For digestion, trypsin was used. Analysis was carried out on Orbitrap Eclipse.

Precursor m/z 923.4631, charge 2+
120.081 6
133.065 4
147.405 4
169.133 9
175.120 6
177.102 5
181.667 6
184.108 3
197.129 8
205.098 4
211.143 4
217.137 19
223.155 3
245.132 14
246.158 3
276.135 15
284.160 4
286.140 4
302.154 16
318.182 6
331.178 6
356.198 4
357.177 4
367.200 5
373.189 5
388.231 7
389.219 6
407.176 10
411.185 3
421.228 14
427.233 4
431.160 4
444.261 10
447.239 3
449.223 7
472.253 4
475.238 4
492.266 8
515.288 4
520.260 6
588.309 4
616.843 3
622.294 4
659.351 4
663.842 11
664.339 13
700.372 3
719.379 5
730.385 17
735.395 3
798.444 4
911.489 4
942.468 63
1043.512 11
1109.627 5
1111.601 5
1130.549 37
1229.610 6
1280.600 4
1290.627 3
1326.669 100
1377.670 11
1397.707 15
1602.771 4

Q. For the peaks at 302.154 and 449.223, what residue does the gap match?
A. Peak-to-peak difference 147.069; matches phenylalanine (F), residue mass 147.068.

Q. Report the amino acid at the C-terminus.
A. R = arginine.

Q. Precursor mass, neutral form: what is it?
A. 1844.912 Da, from (m/z − 1.00728) × 2.

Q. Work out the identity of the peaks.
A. F immonium 120.081; internal PV-CO 169.133; y1 175.120; internal GF-CO 177.102; internal PV 197.129; internal GF 205.098; a2 217.137; b2 245.132; y2 246.158; internal GFA 276.135; internal PVS 284.160; internal STP 286.140; b3 302.154; internal IGF 318.182; internal GFAP 373.189; y4 388.231; internal IGFA 389.219; a4 421.228; b4 449.223; a5 492.266; b5 520.260; y6 588.309; y7 659.351; y14(2+) 663.842; y14(2+)+i 664.339; y8 730.385; y10 942.468; y11 1043.512; y12 1130.549; y13 1229.610; y14 1326.669; y15 1397.707

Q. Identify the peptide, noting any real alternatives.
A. MIGFAPVSTPDAAAEAAAR (0.99)

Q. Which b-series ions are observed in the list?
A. b2, b3, b4 and b5.